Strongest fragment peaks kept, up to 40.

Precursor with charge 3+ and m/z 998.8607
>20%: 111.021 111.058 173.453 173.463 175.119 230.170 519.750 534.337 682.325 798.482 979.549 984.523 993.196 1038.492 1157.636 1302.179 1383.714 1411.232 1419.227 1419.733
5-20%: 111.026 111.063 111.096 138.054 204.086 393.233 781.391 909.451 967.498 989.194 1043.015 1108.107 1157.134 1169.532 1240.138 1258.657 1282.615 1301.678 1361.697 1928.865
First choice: (tmt)-YSSDVQEMILSSATADRIPIAVSGVR (prob. 90%)
Modified residues: a TMT 6/10/11-plex tag on the N-terminus
Molecular formula: C126[13C]4H217N34[15N]O43S
Share of listed intensity explained: 38%
Bonds covered: 10 of 25
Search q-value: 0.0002
Precursor neutral mass: 2993.560 Da
Order not fixed by the main ion series: S2-D4, L10-D16, R17-I18, P19-V25
Peaks accounted for: 175.119 y1; 230.170 tag ion; 393.233 b1; 534.337 y10^2; 682.325 b4; 781.391 b5; 798.482 y8; 909.451 b6; 993.196 parent-17^3; 1038.492 b7; 1157.134 y22^2; 1169.532 b8; 1282.615 b9; 1301.678 y25^2; 1302.179 y25^2+i

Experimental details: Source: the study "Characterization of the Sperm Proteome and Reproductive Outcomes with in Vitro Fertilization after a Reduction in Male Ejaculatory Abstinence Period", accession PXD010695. Source organism: Homo sapiens. The sample: material: sperm from semen; clinical group: normal. Proteins were subjected to digestion with trypsin. MS2 spectra: HCD, acquired on Orbitrap Fusion.